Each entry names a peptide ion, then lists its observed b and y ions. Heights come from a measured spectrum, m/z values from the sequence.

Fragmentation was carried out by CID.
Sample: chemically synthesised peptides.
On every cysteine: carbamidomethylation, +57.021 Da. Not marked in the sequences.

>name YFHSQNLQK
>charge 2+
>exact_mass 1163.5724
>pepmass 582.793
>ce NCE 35
        Mass       I(rel)          ion
--------------------------------------
     268.119            2       b4(2+)
     275.171           25           y2
     311.139           34           b2
     332.148            1       b5(2+)
     359.198            7       y6(2+)
     388.255           17           y3
     389.169            6       b6(2+)
     427.728          999       y7(2+)
     445.711            7       b7(2+)
     448.198          178           b3
     501.262          116       y8(2+)
     502.298           60           y4
     509.741           14       b8(2+)
     535.230           34           b4
     630.357           64           y5
     663.289           35           b5
     717.389          377           y6
     777.331           27           b6
     854.448          207           y7
     890.416           81           b7
    1001.516           30           y8
    1018.474          117           b8
$$$$

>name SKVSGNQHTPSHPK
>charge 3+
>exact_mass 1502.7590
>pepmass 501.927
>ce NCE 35
        Mass       I(rel)          ion
--------------------------------------
     216.134          209           b2
     244.166          146           y2
     287.153            7       b6(2+)
     315.203          137           b3
     381.224           24           y3
     402.212           44       y7(2+)
     402.235           44           b4
     419.712           77       b8(2+)
     459.256            4           b5
     466.241           47       y8(2+)
     468.257           15           y4
     470.236          286       b9(2+)
     551.773           91      y10(2+)
     565.309          342           y5
     573.299           68           b6
     595.289          269      y11(2+)
     630.808          386      b12(2+)
     644.823          999      y12(2+)
     666.357          116           y6
     679.334           36      b13(2+)
     701.358           22           b7
     708.871            7      y13(2+)
     803.416           26           y7
     838.417           29           b8
    1036.517            7          b10
    1045.517           22           y9
$$$$

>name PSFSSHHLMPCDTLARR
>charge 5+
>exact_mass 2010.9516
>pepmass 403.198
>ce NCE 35
        Mass       I(rel)          ion
--------------------------------------
     166.114            1       y2(2+)
     172.452            1       y4(3+)
     175.119           11           y1
     185.092            7           b2
     206.134            1       y5(3+)
     244.477            7       y6(3+)
     258.174            8       y4(2+)
     297.820            4       y7(3+)
     298.480           43       b8(3+)
     308.698          104       y5(2+)
     322.145            2       b6(2+)
     330.171          999       y8(3+)
     332.160            6           b3
     342.160          218       b9(3+)
     366.212          195       y6(2+)
     373.851           42       y9(3+)
     390.675           95       b7(2+)
     411.546            2      y10(3+)
     427.855           14      b11(3+)
     446.227           79       y7(2+)
     447.217          765       b8(2+)
     457.232           16      y11(3+)
     466.197           48      b12(3+)
     499.880           24      b13(3+)
     502.919           12      y12(3+)
     506.225            3           b5
     512.737          271       b9(2+)
     515.341            3           y4
     537.575            3      b14(3+)
     560.273            3       y9(2+)
     560.940           24      y14(3+)
     561.254           24      b15(3+)
     561.263           24      b10(2+)
     613.287            1      b16(3+)
     616.389            5           y5
     616.816            5      y10(2+)
     638.974            1      y16(3+)
     641.279            5      b11(2+)
     643.283            4           b6
     685.345            1      y11(2+)
     698.792            2      b12(2+)
     731.416            1           y6
     749.316            1      b13(2+)
     753.874            1      y12(2+)
     780.342           10           b7
     797.391            1      y13(2+)
     805.858            1      b14(2+)
     841.377            1      b15(2+)
     891.447            1           y7
     893.426            3           b8
     914.441            1      y15(2+)
     919.427            1      b16(2+)
    1024.467            1           b9
$$$$

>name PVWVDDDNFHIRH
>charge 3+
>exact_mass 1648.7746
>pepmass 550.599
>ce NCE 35
        Mass       I(rel)          ion
--------------------------------------
     156.077            4           y1
     197.128           53           b2
     213.135            3       y3(2+)
     281.664            9       y4(2+)
     312.178           22           y2
     355.198            7       y5(2+)
     383.208           43           b3
     412.220           37       y6(2+)
     425.262           31           y3
     469.733           29       y7(2+)
     482.276           17           b4
     527.247           73       y8(2+)
     562.321           27           y4
     584.760          105       y9(2+)
     597.303           14           b5
     613.267           13      b10(2+)
     634.294          146      y10(2+)
     669.809            4      b11(2+)
     709.389            8           y5
     712.330           14           b6
     727.334          999      y11(2+)
     747.860           22      b12(2+)
     776.868           96      y12(2+)
     823.432            6           y6
     827.357           13           b7
     938.459            6           y7
     941.400            2           b8
    1053.486            6           y8
    1088.468            4           b9
    1225.527            1          b10
$$$$

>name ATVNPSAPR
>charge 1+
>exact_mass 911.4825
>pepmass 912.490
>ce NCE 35
        Mass       I(rel)          ion
--------------------------------------
     272.160          199           b3
     272.172          199           y2
     343.209          152           y3
     386.203          101           b4
     430.241           47           y4
     483.256           49           b5
     527.294          999           y5
     570.288           73           b6
     641.325          623           b7
     641.337          623           y6
     738.378           42           b8
     740.405          175           y7
     841.453           43           y8
$$$$